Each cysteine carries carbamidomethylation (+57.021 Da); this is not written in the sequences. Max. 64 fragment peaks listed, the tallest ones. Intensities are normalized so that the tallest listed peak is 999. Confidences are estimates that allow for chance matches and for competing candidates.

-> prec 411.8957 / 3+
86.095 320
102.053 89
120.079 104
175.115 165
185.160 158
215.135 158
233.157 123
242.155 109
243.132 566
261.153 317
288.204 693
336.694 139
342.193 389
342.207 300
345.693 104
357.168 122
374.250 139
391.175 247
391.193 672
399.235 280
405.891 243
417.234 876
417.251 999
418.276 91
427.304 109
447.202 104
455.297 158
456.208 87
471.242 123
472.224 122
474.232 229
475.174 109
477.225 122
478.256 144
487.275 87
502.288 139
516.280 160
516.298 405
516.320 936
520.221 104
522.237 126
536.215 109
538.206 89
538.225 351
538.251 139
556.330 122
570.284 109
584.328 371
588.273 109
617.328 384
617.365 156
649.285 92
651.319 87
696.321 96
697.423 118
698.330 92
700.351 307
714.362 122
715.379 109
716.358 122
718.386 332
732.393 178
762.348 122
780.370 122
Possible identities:
* FLLQDTVELR, near certain
Modified residues: none | Monoisotopic mass: 1232.6765 Da | Bonds covered: 7 of 9 | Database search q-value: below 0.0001 | Protein's organism: Homo sapiens | Neutral mass: 1232.665 Da | Residues whose order the peaks leave open: F1-L2, L9-R10
Ion assignments:
86.095 320 L/I immonium
102.053 89 ?
120.079 104 F immonium
175.115 165 ?
185.160 158 ?
215.135 158 ?
233.157 123 ?
242.155 109 ?
243.132 566 ?
261.153 317 ?
288.204 693 y2+
336.694 139 ?
342.193 389 ?
342.207 300 VEL internal
345.693 104 ?
357.168 122 ?
374.250 139 b3+
391.175 247 ?
391.193 672 ?
399.235 280 y3-H2O+
405.891 243 prec-H2O+++
417.234 876 ?
417.251 999 y3+
418.276 91 ?
427.304 109 ?
447.202 104 ?
455.297 158 ?
456.208 87 ?
471.242 123 ?
472.224 122 ?
474.232 229 ?
475.174 109 ?
477.225 122 ?
478.256 144 y8-H2O++
487.275 87 y8++
502.288 139 ?
516.280 160 ?
516.298 405 ?
516.320 936 y4+
520.221 104 ?
522.237 126 ?
536.215 109 ?
538.206 89 ?
538.225 351 ?
538.251 139 ?
556.330 122 ?
570.284 109 ?
584.328 371 ?
588.273 109 ?
617.328 384 b5+
617.365 156 y5+
649.285 92 ?
651.319 87 ?
696.321 96 ?
697.423 118 ?
698.330 92 ?
700.351 307 ?
714.362 122 ?
715.379 109 y6-NH3+
716.358 122 ?
718.386 332 b6+
732.393 178 y6+
762.348 122 ?
780.370 122 ?

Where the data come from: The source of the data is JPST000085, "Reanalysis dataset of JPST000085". Sample species: Homo sapiens. Sample details: strain: 585A1 induced pluripotent stem cell line; material: cells. Proteolytic enzyme: trypsin. Run on TripleTOF 5600.